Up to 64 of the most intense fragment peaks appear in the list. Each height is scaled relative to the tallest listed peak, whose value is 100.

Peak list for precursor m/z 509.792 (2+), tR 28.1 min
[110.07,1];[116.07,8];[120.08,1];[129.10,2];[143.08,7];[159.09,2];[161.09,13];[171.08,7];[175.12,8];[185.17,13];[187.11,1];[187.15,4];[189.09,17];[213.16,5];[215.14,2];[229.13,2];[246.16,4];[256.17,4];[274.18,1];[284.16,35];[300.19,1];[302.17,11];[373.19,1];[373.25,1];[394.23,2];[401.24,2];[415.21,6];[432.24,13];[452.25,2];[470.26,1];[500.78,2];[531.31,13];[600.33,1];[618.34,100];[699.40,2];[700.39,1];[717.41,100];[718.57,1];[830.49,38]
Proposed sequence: STIVSVWAR (very high)
Explained intensity: 94%
Cleavages seen: 7 of 8
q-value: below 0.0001
Organism: Nitratidesulfovibrio vulgaris
Residues the ladder does not order: S1-T2
Annotated peaks: 175.12 -> y(1), 246.16 -> y(2), 432.24 -> y(3), 531.31 -> y(4), 618.34 -> y(5), 717.41 -> y(6), 830.49 -> y(7), 189.09 -> b(2), 302.17 -> b(3), 401.24 -> b(4), 229.13 -> y(2)-NH3, 415.21 -> y(3)-NH3, 600.33 -> y(5)-H2O, 699.40 -> y(6)-H2O, 700.39 -> y(6)-NH3, 171.08 -> b(2)-H2O, 284.16 -> b(3)-H2O, 470.26 -> b(5)-H2O, 161.09 -> a(2), 274.18 -> a(3), 373.25 -> a(4), 500.78 -> prec-H2O++, 185.17 -> int(IV-CO), 187.11 -> int(VS), 187.15 -> int(TI-CO), 213.16 -> int(IV), 215.14 -> int(TI), 300.19 -> int(IVS), 373.19 -> int(SVW), 159.09 -> imm. W

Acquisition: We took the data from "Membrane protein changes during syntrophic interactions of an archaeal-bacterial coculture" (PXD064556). The study covers Nitratidesulfovibrio vulgaris str. Hildenborough and Methanococcus maripaludis S2. The digestion used trypsin. The instrument in this experiment was Orbitrap Exploris 480; ions were fragmented by HCD.